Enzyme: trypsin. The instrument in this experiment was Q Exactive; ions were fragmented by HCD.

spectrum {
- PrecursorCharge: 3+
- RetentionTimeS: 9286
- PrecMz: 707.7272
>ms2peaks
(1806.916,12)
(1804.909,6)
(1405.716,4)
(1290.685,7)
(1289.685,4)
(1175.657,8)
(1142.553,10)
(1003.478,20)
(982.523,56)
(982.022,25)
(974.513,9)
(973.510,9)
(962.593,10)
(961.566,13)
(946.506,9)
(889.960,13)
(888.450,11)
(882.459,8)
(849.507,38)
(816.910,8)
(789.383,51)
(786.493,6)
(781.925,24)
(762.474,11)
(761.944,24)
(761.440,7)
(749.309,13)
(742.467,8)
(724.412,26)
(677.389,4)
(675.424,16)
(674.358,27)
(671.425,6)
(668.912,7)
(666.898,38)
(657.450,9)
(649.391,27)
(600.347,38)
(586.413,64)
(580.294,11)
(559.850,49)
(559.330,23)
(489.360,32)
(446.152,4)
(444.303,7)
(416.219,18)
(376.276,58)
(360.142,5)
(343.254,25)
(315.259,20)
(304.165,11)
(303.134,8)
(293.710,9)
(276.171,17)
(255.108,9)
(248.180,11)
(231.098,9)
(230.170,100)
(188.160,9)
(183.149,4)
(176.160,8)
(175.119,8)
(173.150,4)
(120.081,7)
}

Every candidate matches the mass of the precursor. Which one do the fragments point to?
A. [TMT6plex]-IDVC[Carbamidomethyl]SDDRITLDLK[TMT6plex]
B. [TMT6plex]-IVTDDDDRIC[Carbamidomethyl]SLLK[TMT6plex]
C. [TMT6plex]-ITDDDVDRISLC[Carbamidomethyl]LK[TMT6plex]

Choose C, [TMT6plex]-ITDDDVDRISLC[Carbamidomethyl]LK[TMT6plex].

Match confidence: 0.99
Marked peaks: y1 at 376.28; y2 at 489.36; y3 at 649.39; y4 at 762.47; y5 at 849.51; y6 at 962.59; y7++ at 559.85; y9++ at 666.90; y10++ at 724.41; y11++ at 781.93; y13++ at 889.96; b1 at 343.25; b2 at 444.30; b3 at 559.33; b4 at 674.36; b5 at 789.38; b6 at 888.45; b7 at 1003.48; b8++ at 580.29; b12++ at 816.91; b8-NH3 at 1142.55; a1 at 315.26; cleaved tag at 230.17